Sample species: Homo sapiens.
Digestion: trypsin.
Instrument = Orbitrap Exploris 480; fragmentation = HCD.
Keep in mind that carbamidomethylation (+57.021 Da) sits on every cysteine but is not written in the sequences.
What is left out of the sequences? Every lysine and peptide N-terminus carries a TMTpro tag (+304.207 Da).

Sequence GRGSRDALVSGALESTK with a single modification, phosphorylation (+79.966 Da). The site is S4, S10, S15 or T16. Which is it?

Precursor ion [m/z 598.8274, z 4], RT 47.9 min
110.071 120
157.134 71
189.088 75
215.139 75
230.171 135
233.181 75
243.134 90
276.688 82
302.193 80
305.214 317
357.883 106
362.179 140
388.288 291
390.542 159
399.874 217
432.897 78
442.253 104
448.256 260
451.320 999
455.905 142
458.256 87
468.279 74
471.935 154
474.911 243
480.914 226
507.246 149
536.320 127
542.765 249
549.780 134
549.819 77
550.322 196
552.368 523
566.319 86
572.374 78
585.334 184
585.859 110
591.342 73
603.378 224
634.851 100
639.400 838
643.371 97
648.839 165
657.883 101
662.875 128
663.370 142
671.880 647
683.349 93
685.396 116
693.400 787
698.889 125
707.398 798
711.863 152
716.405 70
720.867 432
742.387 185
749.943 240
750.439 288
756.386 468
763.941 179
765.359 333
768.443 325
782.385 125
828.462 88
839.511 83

The modification is on S4: GRGS[+79.9663]RDALVSGALESTK. The ions b8+++ at 399.874, b7++ at 542.765 and b9++ at 648.839 fit S4 and not S10. For y3 at 639.400, b11++ at 720.867 and b12++ at 756.386, S4 gives a match and placement on S15 gives none. What is seen for y2 at 552.368, y3 at 639.400 and b12++ at 756.386 fits S4 and does not fit T16.

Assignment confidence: confident
What each peak is: 451.32 y1, 552.37 y2, 276.69 y2++, 639.40 y3, 768.44 y4, 507.25 b6++, 542.77 b7++, 362.18 b7+++, 399.87 b8+++, 648.84 b9++, 432.90 b9+++, 720.87 b11++, 480.91 b11+++, 756.39 b12++, 750.44 y4-H2O, 458.26 b6-H3PO4++, 550.32 b8-H3PO4++, 643.37 b10-H3PO4++, 683.35 b10-H2O++, 671.88 b11-H3PO4++, 711.86 b11-H2O++, 707.40 b12-H3PO4++, 763.94 b13-H3PO4++, 828.46 b14-H3PO4++, 189.09 int ST, 215.14 int LE-CO, 243.13 int LE, 305.21 whole tag